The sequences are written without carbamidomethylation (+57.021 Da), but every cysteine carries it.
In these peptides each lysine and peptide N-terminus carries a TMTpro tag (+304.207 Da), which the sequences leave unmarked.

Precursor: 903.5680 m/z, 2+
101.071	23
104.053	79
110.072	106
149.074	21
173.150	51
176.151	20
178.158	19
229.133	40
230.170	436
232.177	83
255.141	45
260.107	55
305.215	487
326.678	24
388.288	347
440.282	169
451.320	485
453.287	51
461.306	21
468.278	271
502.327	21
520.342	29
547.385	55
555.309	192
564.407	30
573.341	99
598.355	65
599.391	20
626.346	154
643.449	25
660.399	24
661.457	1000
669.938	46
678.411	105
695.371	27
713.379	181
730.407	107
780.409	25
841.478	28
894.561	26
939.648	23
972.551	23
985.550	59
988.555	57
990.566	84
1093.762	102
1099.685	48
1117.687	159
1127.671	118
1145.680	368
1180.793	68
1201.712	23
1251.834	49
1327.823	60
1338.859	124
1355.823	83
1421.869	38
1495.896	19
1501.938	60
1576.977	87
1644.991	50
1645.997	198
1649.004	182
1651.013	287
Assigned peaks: 451.320 = y1; 564.407 = y2; 661.457 = y3; 1093.762 = y4; 547.385 = y4++; 1180.793 = y5; 1251.834 = y6; 1338.859 = y7; 669.938 = y7++; 468.278 = b1; 555.309 = b2; 626.346 = b3; 713.379 = b4; 1145.680 = b5; 573.341 = b5++; 1355.823 = b7; 678.411 = b7++; 643.449 = y3-H2O; 695.371 = b4-H2O; 1127.671 = b5-H2O; 440.282 = a1; 598.355 = a3; 1117.687 = a5; 1327.823 = a7; 894.561 = p-H2O++; 502.327 = int(SK-H2O); 520.342 = int(SK); 305.215 = tag ion
Hits:
- YSASKPLK (very high)
Precursor error: -1.0 ppm; Matched intensity: 62%; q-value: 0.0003; Precursor neutral mass: 1805.121 Da

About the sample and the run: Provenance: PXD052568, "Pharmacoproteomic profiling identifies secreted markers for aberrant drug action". The sample was obtained from Homo sapiens. Enzyme used for proteolysis: trypsin.